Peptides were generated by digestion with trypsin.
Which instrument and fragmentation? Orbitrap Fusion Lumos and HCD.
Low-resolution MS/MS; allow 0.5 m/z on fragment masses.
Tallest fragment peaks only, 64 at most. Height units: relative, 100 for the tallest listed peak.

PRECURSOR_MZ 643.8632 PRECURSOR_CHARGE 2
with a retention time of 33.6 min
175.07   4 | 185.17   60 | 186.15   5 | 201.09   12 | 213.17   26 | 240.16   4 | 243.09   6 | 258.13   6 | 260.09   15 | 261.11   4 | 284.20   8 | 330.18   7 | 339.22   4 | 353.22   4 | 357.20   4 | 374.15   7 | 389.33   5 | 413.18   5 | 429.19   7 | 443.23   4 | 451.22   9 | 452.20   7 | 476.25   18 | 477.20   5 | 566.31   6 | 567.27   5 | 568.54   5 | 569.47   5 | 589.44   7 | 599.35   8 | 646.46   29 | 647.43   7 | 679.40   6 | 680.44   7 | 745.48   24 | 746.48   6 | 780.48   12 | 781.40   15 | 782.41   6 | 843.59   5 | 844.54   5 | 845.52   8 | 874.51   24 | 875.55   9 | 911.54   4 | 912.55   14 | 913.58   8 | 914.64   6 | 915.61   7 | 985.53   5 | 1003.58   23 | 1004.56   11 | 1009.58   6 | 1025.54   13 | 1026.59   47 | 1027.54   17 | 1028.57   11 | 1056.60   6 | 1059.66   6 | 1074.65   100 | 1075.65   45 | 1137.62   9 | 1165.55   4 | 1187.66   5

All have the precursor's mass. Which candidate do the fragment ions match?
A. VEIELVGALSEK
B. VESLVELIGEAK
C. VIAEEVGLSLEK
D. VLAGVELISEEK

It is C, VIAEEVGLSLEK.

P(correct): 98%
Peak assignments: y3 389.33, y4 476.25, y5 589.44, y6 646.46, y7 745.48, y8 874.51, y9 1003.58, y10 1074.65, y11 1187.66, b2 213.17, b3 284.20, b4 413.18, y2-H2O 258.13, y9-H2O 985.53, y10-H2O 1056.60, b7-H2O 680.44, a2 185.17, y4 isotope 477.20, y6 isotope 647.43, y7 isotope 746.48, y8 isotope 875.55, y9 isotope 1004.56, y10 isotope 1075.65